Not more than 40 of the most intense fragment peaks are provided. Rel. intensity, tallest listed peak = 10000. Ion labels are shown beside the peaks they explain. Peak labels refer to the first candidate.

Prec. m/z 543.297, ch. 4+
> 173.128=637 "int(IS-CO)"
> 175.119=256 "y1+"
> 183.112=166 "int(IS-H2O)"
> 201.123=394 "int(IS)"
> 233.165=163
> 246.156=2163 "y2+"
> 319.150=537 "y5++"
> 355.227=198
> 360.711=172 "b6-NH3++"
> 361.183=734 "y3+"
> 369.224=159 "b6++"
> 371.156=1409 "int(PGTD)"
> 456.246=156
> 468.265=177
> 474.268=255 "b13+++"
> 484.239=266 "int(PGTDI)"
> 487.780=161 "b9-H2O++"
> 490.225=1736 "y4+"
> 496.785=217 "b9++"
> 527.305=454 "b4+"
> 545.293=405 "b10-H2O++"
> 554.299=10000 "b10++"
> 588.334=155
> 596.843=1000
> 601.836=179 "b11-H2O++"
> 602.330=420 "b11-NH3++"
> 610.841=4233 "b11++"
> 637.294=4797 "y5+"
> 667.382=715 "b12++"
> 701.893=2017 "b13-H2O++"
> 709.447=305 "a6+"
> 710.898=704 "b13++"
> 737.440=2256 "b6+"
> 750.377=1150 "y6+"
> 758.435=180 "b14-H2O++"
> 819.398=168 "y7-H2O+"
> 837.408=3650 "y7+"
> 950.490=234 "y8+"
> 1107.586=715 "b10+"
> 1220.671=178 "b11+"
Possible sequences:
* [Carbamidomethyl]-RGQKPLPGTDIISLFEDAR | 50%
* RGQK[Carbamidomethyl]PLPGTDIISLFEDAR | 20%
* none of these | 30%
The peaks do not settle the modification site.

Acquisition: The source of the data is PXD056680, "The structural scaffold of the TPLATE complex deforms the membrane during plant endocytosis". Sample source (organism): Arabidopsis thaliana. Digestion was done with trypsin.